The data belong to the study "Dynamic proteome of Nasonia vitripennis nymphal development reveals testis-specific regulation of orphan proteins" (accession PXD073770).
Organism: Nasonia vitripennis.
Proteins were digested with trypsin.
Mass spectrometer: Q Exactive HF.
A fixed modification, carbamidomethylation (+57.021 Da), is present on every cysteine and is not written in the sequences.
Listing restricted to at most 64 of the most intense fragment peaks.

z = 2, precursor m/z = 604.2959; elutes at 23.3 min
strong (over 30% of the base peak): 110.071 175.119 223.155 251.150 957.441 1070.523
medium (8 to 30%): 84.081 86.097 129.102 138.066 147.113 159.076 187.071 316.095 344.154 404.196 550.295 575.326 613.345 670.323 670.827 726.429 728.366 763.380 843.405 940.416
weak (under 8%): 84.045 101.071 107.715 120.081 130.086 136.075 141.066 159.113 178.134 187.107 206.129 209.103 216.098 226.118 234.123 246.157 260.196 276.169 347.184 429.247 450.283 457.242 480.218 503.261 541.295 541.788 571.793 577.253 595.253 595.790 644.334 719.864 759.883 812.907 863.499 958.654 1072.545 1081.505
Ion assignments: y1 +R = 175.12; y3 +FK = 450.28; y4 +Y = 613.35; y5 +D = 728.37; y6 +D = 843.41; y7 +N = 957.44; y8 +I = 1070.52; b2 +HI = 251.15; b4 +ND = 480.22; b5 +D = 595.25; y7-NH3 = 940.42; b3-H2O = 347.18; a2 = 223.16; prec-NH3++ = 595.79; int(FK) = 276.17; K-NH3 immonium = 84.08; L/I immonium = 86.10; H immonium = 110.07; F immonium = 120.08; Y immonium = 136.08
Matches:
1. HINDDYFKR (99%)
Modified residues: none | Elemental formula: C54H78N16O16 | Calculated mass: 1206.5782 Da | Precursor mass error: -0.8 ppm | Explained intensity: 66% | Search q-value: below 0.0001